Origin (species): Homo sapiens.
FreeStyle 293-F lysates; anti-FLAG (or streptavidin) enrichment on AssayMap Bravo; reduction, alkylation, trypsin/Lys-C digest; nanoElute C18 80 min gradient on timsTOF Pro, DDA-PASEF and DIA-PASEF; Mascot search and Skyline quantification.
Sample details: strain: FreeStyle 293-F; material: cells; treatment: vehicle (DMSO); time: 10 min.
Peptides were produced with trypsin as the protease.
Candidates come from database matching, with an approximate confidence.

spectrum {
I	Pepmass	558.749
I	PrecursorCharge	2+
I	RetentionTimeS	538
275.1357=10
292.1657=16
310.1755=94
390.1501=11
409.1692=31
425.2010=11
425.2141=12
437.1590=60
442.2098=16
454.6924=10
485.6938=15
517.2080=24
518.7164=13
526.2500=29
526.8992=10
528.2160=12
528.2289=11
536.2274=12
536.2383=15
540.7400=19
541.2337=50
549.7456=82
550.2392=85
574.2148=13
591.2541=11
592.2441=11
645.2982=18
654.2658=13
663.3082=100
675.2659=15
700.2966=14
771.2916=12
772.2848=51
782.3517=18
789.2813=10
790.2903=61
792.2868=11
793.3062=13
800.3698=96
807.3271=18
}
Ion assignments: 310.1755 is y2 +YK, 425.2010 is y3 +D, 526.2500 is y4 +T, 663.3082 is y5 +H, 800.3698 is y6 +H, 591.2541 is b4, 807.3271 is b6 +TD, 485.6938 is b7++ +Y, 292.1657 is y2-H2O, 645.2982 is y5-H2O, 782.3517 is y6-H2O, 437.1590 is b3-NH3, 574.2148 is b4-NH3, 675.2659 is b5-NH3, 790.2903 is b6-NH3, 549.7456 is p-H2O++, 550.2392 is p-NH3++
Proposed peptides:
1. QM[Carbamidomethyl]HHTDYK - toss-up
2. [Carbamidomethyl]-QMHHTDYK - long shot